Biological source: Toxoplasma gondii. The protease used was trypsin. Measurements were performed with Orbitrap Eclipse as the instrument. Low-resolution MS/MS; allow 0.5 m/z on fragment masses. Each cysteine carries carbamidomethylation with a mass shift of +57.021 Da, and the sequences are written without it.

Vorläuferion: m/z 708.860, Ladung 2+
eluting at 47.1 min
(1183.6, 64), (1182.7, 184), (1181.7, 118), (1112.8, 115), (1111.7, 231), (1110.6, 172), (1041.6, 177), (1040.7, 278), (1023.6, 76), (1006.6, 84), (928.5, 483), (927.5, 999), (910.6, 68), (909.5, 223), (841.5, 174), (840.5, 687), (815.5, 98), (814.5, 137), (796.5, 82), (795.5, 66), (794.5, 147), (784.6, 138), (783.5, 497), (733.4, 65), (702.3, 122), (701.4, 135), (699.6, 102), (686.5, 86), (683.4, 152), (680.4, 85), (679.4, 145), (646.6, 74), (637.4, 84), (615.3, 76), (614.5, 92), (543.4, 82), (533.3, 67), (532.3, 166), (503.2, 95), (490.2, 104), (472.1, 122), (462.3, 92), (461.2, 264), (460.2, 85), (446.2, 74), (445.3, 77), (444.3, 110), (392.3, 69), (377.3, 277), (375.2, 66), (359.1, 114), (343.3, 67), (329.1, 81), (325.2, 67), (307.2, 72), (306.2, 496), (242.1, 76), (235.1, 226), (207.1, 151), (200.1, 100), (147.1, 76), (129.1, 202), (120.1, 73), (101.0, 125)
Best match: SFAALSGPPETSPR (firm, 99%)
Intensity explained: 58%
Cleavages seen: 8 of 13
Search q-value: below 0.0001
Protein's organism: Toxoplasma gondii
Residues the ladder does not order: S1-F2, P9-E10, T11-R14
Fragment matches: 460.2: y4, 686.5: y6, 783.5: y7, 392.3: y7 2+, 840.5: y8, 927.5: y9, 1040.7: y10, 1111.7: y11, 1182.7: y12, 235.1: b2, 306.2: b3, 377.3: b4, 909.5: y9-H2O, 1023.6: y10-NH3, 207.1: a2, 359.1: y3 or b4-H2O, 120.1: imm(F), 784.6: y7 M+1, 841.5: y8 M+1, 928.5: y9 M+1, 1041.6: y10 M+1, 1112.8: y11 M+1, 1183.6: y12 M+1